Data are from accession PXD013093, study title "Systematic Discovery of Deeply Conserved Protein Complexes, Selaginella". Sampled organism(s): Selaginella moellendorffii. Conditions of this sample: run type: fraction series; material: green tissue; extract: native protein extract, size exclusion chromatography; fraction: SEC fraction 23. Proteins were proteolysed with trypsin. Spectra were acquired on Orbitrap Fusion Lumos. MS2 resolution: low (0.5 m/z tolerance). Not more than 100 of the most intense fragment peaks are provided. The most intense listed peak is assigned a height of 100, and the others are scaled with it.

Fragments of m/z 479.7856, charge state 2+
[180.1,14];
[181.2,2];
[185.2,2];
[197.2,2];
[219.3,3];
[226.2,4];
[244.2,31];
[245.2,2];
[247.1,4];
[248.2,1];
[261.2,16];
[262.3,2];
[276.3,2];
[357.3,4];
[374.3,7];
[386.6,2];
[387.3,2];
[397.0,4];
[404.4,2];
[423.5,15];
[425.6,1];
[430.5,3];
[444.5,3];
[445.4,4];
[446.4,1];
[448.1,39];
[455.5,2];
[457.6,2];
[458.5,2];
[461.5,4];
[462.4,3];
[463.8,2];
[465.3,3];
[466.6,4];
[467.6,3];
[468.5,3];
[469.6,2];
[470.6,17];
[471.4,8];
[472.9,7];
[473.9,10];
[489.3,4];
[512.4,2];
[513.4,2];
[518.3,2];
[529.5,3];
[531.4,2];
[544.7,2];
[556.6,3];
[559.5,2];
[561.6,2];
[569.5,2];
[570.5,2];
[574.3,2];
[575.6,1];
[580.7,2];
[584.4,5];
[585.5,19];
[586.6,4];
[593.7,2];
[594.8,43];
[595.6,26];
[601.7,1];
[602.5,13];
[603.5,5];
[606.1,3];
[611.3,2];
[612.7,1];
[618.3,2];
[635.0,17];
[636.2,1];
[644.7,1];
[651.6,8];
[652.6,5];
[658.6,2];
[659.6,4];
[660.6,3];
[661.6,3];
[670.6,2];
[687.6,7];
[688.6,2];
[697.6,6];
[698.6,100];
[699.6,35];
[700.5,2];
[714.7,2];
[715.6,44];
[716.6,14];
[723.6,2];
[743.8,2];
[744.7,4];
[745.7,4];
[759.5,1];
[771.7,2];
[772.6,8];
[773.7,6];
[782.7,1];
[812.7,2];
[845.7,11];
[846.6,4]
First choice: LM(ox)LDLIPK
Confidence: very high
Modifications: oxidation on M2 | Error: -0.3 ppm | Bond coverage: 6 of 7 | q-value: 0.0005 | Order taken from the database: P7-K8
Peak annotations: [(244.2, "y_2"), (261.2, "b_2"), (374.3, "b_3"), (423.5, "y_7(2+)"), (470.6, "y_4"), (489.3, "b_4"), (584.4, "b_5-18"), (585.5, "y_5"), (586.6, "y_5 13C"), (602.5, "b_5"), (603.5, "b_5 13C"), (687.6, "a_6"), (697.6, "b_6-18"), (698.6, "y_6"), (699.6, "y_6 13C"), (715.6, "b_6"), (716.6, "b_6 13C"), (845.7, "y_7"), (846.6, "y_7 13C")]